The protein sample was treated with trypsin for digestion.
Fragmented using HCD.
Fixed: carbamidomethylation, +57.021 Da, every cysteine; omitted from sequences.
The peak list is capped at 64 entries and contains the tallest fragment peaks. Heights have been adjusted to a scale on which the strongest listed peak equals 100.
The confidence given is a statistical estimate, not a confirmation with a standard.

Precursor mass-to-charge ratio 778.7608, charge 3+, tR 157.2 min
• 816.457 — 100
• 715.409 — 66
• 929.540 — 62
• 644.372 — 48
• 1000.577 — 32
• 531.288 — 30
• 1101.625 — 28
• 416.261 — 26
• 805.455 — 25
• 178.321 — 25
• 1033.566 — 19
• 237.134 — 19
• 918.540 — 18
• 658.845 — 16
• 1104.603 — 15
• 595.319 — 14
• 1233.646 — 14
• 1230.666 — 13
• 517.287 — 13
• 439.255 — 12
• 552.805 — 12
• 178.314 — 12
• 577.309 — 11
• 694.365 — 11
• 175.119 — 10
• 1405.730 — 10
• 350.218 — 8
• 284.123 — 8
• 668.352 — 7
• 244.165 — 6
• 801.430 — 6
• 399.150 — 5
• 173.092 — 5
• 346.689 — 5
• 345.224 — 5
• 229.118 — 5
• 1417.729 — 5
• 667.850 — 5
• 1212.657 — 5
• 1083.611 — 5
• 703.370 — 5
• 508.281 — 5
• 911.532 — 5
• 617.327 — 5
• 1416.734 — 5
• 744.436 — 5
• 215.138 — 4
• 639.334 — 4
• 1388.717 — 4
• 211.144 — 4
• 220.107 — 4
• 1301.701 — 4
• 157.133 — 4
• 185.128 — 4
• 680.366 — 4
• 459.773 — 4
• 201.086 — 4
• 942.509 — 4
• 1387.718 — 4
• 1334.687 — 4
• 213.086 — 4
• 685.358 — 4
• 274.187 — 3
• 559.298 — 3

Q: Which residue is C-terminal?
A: Arginine, i.e. R.

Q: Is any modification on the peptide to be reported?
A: No.

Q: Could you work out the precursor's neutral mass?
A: Subtract 1.00728 from the m/z and multiply the result by 3: 2333.261 Da.

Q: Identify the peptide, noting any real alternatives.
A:
1. VHIGSTPLLDAETALTALDAAVR	0.99

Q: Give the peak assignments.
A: [(175.12, "y1"), (274.19, "y2"), (345.22, "y3"), (416.26, "y4"), (531.29, "y5"), (644.37, "y6"), (715.41, "y7"), (816.46, "y8"), (929.54, "y9"), (1000.58, "y10"), (1101.63, "y11"), (1230.67, "y12"), (1301.70, "y13"), (1416.73, "y14"), (237.13, "b2"), (350.22, "b3"), (595.32, "b6"), (346.69, "b7++"), (805.46, "b8"), (918.54, "b9"), (459.77, "b9++"), (1033.57, "b10"), (517.29, "b10++"), (1104.60, "b11"), (552.81, "b11++"), (1233.65, "b12"), (617.33, "b12++"), (1334.69, "b13"), (667.85, "b13++"), (1405.73, "b14"), (703.37, "b14++"), (911.53, "y9-H2O"), (1083.61, "y11-H2O"), (1212.66, "y12-H2O"), (577.31, "b6-H2O"), (508.28, "b10-H2O++"), (658.85, "b13-H2O++"), (1387.72, "b14-H2O"), (694.37, "b14-H2O++"), (801.43, "b16-H2O++"), (157.13, "internal AL-CO"), (173.09, "internal TA"), (185.13, "internal AL"), (201.09, "internal AE"), (211.14, "internal PL"), (215.14, "internal LT"), (229.12, "internal LD"), (439.26, "internal PLLD"), (639.33, "internal PLLDAE"), (668.35, "b13++ M+1"), (1388.72, "b14-H2O M+1"), (1417.73, "y14 M+1")]

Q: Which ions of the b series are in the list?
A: b2, b3, b6, b7, b8, b9, b10, b11, b12, b13 and b14.